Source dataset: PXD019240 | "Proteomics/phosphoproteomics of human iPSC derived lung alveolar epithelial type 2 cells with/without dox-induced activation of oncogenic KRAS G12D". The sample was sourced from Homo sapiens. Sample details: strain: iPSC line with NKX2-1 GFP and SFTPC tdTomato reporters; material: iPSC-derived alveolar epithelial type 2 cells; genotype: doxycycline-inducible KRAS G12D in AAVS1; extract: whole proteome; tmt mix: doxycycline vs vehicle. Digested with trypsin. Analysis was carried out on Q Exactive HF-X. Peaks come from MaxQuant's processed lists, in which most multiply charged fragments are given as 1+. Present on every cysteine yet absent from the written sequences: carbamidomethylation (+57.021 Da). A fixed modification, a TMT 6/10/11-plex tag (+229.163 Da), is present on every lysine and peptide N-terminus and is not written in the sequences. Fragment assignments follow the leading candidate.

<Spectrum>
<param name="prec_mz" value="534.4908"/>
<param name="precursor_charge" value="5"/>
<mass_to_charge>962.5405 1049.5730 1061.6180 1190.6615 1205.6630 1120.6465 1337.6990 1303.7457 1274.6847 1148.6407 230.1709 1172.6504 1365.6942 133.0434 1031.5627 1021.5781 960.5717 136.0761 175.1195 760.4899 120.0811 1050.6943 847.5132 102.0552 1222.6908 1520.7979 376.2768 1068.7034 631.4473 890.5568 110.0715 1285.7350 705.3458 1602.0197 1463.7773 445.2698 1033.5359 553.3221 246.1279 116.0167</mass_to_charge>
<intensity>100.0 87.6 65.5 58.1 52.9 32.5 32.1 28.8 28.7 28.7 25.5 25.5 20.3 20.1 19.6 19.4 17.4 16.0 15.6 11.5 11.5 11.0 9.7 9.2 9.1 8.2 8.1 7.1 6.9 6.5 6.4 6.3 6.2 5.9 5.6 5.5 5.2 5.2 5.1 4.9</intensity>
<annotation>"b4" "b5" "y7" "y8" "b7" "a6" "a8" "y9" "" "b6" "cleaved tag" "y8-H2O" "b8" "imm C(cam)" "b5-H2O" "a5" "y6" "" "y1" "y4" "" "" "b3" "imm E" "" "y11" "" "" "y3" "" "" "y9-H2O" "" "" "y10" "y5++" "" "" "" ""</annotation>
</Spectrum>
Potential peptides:
1) KMEDSVGCLETAEEVKR (secure, 99%)
Mods: only the fixed ones | Elemental formula: C104[13C]12H197N26[15N]3O37S2 | Calculated monoisotopic mass: 2667.4180 Da | Mass error: -0.2 ppm | Matched intensity: 84% | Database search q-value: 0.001 | Protein match: Myosin-9 (MYH9, P35579) | Location: 1372-1388 | Organism: Homo sapiens | Order not fixed by the main ion series: K1-E3, V15-K16